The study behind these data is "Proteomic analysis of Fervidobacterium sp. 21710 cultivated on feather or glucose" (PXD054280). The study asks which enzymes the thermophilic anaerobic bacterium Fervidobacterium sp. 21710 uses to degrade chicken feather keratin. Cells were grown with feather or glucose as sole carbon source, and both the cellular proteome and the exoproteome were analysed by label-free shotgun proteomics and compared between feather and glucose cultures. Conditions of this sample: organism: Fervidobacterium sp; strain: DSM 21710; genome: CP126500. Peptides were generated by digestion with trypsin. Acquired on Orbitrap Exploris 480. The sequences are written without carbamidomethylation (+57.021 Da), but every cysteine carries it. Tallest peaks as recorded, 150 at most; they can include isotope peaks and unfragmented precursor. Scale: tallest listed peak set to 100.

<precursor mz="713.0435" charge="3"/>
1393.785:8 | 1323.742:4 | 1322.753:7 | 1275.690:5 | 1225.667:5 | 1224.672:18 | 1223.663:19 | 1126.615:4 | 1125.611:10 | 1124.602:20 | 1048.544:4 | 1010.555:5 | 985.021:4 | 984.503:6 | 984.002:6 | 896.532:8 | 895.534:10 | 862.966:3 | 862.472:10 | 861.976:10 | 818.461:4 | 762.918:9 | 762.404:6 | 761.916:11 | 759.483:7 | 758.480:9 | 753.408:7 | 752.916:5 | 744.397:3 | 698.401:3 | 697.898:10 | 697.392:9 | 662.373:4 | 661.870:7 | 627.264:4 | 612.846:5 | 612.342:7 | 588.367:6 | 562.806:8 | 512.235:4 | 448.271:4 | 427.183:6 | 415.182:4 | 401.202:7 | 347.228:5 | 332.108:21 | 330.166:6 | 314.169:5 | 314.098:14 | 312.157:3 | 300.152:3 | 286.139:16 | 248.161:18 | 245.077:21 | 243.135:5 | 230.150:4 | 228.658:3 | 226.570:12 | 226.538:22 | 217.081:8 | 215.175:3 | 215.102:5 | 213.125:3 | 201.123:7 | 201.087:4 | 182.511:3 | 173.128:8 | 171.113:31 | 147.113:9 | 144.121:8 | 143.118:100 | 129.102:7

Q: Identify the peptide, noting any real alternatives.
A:
1) AVDESIEAVVNDHGLLQVTK - firm, 99%

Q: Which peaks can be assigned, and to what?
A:
y1-H2O: 129.10
a2: 143.12
a2 M+1: 144.12
y1: 147.11
b2: 171.11
SI-CO internal: 173.13
EA internal: 201.09
SI internal: 201.12
VD internal: 215.10
ES internal: 217.08
y2-H2O: 230.15
IE internal: 243.14
DE internal: 245.08
y2: 248.16
b3: 286.14
ESI-H2O internal: 312.16
DES-H2O internal: 314.10
IEA internal: 314.17
ESI internal: 330.17
DES internal: 332.11
y3: 347.23
SIEA internal: 401.20
b4: 415.18
y8^2: 448.27
y10^2: 562.81
y5: 588.37
y11^2: 612.34
y11^2 M+1: 612.85
y12^2: 661.87
y12^2 M+1: 662.37
y13^2: 697.39
y13^2 M+1: 697.90
y13^2 M+2: 698.40
y14-H2O^2: 752.92
y14-NH3^2: 753.41
y7: 758.48
y7 M+1: 759.48
y14^2: 761.92
y15^2: 818.46
y16^2: 861.98
y16^2 M+1: 862.47
y16^2 M+2: 862.97
y8: 895.53
y8 M+1: 896.53
y18^2: 984.00
y18^2 M+1: 984.50
y9: 1010.56
y10: 1124.60
y10 M+1: 1125.61
y10 M+2: 1126.62
y11: 1223.66
y11 M+1: 1224.67
y11 M+2: 1225.67
y12: 1322.75
y13: 1393.79

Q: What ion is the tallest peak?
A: The signal at m/z 143.118 is annotated a2: the first 2 residues (AV), charge 1+, minus CO.

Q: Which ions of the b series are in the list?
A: b2, b3 and b4.

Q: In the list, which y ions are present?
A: y1, y2, y3, y5, y7, y8, y9, y10, y11, y12, y13, y14, y15, y16 and y18.